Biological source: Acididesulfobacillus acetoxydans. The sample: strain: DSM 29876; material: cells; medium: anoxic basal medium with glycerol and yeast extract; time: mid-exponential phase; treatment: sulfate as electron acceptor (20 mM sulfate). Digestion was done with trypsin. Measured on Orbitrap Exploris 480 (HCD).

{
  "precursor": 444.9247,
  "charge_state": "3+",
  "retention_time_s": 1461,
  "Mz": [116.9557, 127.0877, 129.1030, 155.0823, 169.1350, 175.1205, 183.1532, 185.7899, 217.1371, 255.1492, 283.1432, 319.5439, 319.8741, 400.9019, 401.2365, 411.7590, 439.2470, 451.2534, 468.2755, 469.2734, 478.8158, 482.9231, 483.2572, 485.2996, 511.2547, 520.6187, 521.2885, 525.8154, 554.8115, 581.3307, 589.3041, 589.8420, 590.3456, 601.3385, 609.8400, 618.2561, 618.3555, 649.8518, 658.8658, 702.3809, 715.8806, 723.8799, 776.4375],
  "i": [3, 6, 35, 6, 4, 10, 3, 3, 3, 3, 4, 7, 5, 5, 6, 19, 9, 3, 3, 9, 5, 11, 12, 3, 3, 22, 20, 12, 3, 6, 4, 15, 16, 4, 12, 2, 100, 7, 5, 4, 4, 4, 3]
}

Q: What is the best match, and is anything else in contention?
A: PGQLDQLLHRR
How sure: 0.99

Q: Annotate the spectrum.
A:
127.0877  a2
155.0823  b2
175.1205  y1
255.1492  a3
283.1432  b3
411.7590  y6^2
439.2470  parent-NH3^3
451.2534  y3-NH3
469.2734  y7^2
483.2572  a5
511.2547  b5
525.8154  y8^2
581.3307  y9-NH3^2
589.8420  y9^2
590.3456  y9^2 iso1
609.8400  y10-NH3^2
618.3555  y10^2

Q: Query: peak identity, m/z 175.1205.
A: m/z 175.1205 is y1: the last residue (R), charge 1+.

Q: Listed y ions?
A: y1, y6, y7, y8, y9 and y10.